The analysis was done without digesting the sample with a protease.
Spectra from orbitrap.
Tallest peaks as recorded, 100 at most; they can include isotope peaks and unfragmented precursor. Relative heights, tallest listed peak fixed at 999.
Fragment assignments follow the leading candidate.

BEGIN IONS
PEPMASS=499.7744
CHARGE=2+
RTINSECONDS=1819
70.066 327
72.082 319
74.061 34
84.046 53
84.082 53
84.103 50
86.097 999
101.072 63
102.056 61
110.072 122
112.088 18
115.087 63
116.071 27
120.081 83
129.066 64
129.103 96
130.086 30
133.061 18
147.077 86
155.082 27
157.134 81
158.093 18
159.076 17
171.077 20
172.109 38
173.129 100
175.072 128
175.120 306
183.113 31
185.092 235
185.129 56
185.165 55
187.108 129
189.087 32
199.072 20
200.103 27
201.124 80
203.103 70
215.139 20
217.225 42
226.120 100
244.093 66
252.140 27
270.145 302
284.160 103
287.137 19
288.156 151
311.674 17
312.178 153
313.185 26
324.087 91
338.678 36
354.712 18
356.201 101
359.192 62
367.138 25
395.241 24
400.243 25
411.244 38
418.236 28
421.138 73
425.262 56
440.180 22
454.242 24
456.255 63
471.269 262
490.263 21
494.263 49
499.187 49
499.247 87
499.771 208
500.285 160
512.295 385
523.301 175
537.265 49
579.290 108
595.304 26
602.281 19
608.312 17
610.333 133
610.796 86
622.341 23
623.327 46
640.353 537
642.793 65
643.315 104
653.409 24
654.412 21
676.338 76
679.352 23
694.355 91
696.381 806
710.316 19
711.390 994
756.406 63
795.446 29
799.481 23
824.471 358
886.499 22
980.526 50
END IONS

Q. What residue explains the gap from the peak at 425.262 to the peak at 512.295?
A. With a residue mass of 87.032, serine (S) matches the gap of 87.033.

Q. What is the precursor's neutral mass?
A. M = (m/z − 1.00728) × 2 = 997.534 Da.

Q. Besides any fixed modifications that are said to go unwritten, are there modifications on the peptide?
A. No, nothing to report.

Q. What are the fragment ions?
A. 175.120 is y1+ +R, 312.178 is y2+ +H, 425.262 is y3+ +I, 512.295 is y4+ +S, 640.353 is y5+ +Q, 711.390 is y6+ +A, 356.201 is y6++, 824.471 is y7+ +I, 456.255 is y8++ +S, 175.072 is b2+ +SS, 288.156 is b3+ +I, 359.192 is b4+ +A, 158.093 is y1-NH3+, 622.341 is y5-H2O+, 623.327 is y5-NH3+, 311.674 is y5-H2O++, 270.145 is b3-H2O+, 147.077 is a2+, 499.771 is parent++, 157.134 is int(IA-CO), 172.109 is int(AQ-CO), 173.129 is int(SI-CO), 183.113 is int(SI-H2O), 185.129 is int(IA), 200.103 is int(AQ), 201.124 is int(SI), 287.137 is int(AQS), 313.185 is int(IAQ), 84.046 is immonium Q-NH3, 86.097 is immonium L/I, 101.072 is immonium Q, 110.072 is immonium H, 112.088 is immonium R-NH3

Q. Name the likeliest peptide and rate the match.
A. SSIAQSIHR
Assignment confidence: 99%

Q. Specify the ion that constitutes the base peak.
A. Assignment for m/z 86.097: immonium L/I, i.e. the immonium ion of leucine or isoleucine.

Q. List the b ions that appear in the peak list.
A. b2, b3 and b4.

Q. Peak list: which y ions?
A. y1, y2, y3, y4, y5, y6, y7 and y8.

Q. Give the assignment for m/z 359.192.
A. The peak at m/z 359.192 is the ion b4+, which here means the first 4 residues (SSIA), charge 1+.